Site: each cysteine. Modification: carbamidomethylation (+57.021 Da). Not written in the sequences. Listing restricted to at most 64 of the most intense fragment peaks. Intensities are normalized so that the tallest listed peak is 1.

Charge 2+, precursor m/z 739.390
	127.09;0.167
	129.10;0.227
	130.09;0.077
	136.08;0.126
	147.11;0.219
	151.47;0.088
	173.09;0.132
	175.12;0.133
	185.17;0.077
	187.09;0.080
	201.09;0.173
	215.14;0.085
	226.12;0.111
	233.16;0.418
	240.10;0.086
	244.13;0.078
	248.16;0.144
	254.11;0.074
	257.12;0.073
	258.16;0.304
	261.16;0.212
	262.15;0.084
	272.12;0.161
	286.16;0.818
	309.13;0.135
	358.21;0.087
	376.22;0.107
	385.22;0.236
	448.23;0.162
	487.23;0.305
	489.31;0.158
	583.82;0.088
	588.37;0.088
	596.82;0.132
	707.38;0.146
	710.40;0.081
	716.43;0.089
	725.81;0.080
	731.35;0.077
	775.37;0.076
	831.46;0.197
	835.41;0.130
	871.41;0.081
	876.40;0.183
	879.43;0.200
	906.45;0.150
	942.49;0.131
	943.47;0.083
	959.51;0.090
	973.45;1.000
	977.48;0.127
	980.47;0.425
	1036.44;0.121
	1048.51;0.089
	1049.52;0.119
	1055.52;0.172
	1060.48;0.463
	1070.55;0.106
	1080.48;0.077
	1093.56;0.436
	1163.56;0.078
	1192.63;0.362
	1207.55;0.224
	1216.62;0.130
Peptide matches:
- VWVLTGDKMETAK (confidence 99%)
Modified residues: none | Theoretical neutral mass: 1476.7647 Da | Backbone bonds with an ion: 6 of 12 | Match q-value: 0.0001 | Protein: Phospholipid-transporting ATPase IG (ATP11C, Q8NB49) | Location: 673-685 | Protein's organism: Homo sapiens | Observed mass: 1476.765 Da | Residues the ladder does not order: V1-W2, G6-D7, K8-A12
Interpreted peaks: 129.10 y1-H2O, 130.09 y1-NH3, 147.11 y1, 258.16 a2, 286.16 b2, 385.22 b3, 596.82 y11(2+), 707.38 y6, 879.43 y8, 980.47 y9, 1093.56 y10, 1192.63 y11

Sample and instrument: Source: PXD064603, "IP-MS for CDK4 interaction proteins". Source species: Homo sapiens. Flag immunoprecipitation-mass spectrometry was used to find proteins that interact with CDK4, seeking deubiquitinases that control CDK4 stability. HEK-293T cells were transfected with Flag-tagged CDK4 or an empty Flag vector and the anti-Flag pull-downs were compared. Conditions of this sample: strain: HEK-293T; material: cells; genotype: Flag-CDK4 overexpression; treatment: anti-Flag immunoprecipitation; time: 48 h after transfection; extract: Flag M2-agarose pull-down, SDS-PAGE. The peptides result from digestion with trypsin. Mass spectrometer Orbitrap Fusion Lumos, fragmentation HCD.